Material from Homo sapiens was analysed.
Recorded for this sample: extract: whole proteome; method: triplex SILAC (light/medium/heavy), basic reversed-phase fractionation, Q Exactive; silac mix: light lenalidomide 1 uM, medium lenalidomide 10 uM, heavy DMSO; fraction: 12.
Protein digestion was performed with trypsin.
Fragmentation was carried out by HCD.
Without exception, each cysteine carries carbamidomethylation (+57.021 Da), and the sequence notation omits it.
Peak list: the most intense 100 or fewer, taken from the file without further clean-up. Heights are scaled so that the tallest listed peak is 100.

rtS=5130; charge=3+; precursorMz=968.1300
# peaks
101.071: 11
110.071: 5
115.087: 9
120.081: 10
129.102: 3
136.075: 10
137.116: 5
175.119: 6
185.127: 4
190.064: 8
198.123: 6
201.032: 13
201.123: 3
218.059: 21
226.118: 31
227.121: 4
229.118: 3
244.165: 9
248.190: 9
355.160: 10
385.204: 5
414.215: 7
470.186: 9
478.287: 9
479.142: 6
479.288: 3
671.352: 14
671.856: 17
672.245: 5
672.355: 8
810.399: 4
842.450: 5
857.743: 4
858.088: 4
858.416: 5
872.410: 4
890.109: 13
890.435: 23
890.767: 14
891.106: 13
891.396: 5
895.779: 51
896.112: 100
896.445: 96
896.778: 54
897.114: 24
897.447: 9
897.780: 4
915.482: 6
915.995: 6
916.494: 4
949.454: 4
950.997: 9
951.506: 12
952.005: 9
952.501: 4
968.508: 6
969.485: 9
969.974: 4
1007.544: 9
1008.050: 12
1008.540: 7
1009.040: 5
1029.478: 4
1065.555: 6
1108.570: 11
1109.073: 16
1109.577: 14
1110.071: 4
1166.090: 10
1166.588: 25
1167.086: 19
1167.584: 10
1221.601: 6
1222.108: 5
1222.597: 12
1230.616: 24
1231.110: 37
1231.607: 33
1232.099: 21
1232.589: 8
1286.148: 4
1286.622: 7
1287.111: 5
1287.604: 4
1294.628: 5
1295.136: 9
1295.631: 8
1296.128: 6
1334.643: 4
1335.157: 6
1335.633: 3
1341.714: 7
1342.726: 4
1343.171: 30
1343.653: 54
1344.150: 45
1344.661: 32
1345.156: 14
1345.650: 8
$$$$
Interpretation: GCPQEDSDIAFLIDGSGSIIPHDFRR
Estimated probability: 99%
Alternatives: nothing close
Modified residues: only the fixed ones | Chemical formula: C125H192N36O42S | Calculated mass: 2901.3716 Da | Precursor error: -1.2 ppm | Species: Homo sapiens | Measured neutral mass: 2901.368 Da
Fragment matches: {"101.071": "Q immonium", "110.071": "H immonium", "120.081": "F immonium", "175.119": "y1", "190.064": "a2", "218.059": "b2", "355.160": "int. PQE", "414.215": "y6²⁺", "470.186": "int. PQED", "478.287": "y3", "479.288": "y3 isotope", "671.352": "y12²⁺", "671.856": "y12²⁺ isotope", "672.245": "int. PQEDSD", "672.355": "y12²⁺ 2nd isotope", "810.399": "y6-NH3", "895.779": "y24³⁺", "896.112": "y24³⁺ isotope", "896.445": "y24³⁺ 2nd isotope", "896.778": "y24³⁺ 3rd isotope", "915.482": "y16²⁺", "950.997": "y17²⁺", "951.506": "y17²⁺ isotope", "952.005": "y17²⁺ 2nd isotope", "952.501": "y17²⁺ 3rd isotope", "1007.544": "y18²⁺", "1008.050": "y18²⁺ isotope", "1108.570": "y20²⁺", "1109.073": "y20²⁺ isotope", "1109.577": "y20²⁺ 2nd isotope", "1110.071": "y20²⁺ 3rd isotope", "1166.090": "y21²⁺", "1166.588": "y21²⁺ isotope", "1167.086": "y21²⁺ 2nd isotope", "1167.584": "y21²⁺ 3rd isotope", "1221.601": "y22-H2O²⁺", "1222.108": "y22-H2O²⁺ isotope", "1230.616": "y22²⁺", "1231.110": "y22²⁺ isotope", "1231.607": "y22²⁺ 2nd isotope", "1232.099": "y22²⁺ 3rd isotope", "1286.148": "y23-NH3²⁺", "1294.628": "y23²⁺", "1295.136": "y23²⁺ isotope", "1295.631": "y23²⁺ 2nd isotope", "1296.128": "y23²⁺ 3rd isotope", "1334.643": "y24-NH3²⁺", "1341.714": "y12", "1342.726": "y12 isotope", "1343.171": "y24²⁺"}